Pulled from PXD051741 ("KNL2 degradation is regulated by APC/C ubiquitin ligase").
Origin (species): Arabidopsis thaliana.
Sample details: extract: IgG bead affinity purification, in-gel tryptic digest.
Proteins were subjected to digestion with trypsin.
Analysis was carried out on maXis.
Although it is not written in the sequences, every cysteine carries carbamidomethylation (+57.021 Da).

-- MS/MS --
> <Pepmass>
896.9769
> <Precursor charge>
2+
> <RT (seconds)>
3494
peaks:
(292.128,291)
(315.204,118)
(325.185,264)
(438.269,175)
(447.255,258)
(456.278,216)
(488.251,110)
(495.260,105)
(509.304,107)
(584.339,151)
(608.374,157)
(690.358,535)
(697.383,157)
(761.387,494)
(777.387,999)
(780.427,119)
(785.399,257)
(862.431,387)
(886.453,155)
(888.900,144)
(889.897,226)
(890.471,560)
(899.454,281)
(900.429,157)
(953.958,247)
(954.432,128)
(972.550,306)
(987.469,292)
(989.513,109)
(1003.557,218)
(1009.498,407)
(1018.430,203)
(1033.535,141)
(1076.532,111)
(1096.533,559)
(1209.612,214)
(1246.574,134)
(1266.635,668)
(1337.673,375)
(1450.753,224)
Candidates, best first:
  AASILAGLSFTPEM[Oxidation]QLK (0.99)
Mods: oxidation on M14 | Calculated mass: 1791.9441 Da | Precursor mass error: -2.7 ppm | Explained intensity: 41% | Bond coverage: 8 of 16 | Observed mass: 1791.939 Da
Annotation:
325.185	b4-H2O
438.269	b5-H2O
456.278	b5
509.304	b6-H2O
584.339	b7
697.383	y6-CH4SO
761.387	y6
862.431	y7
1009.498	y8
1096.533	y9
1209.612	y10
1266.635	y11
1337.673	y12
1450.753	y13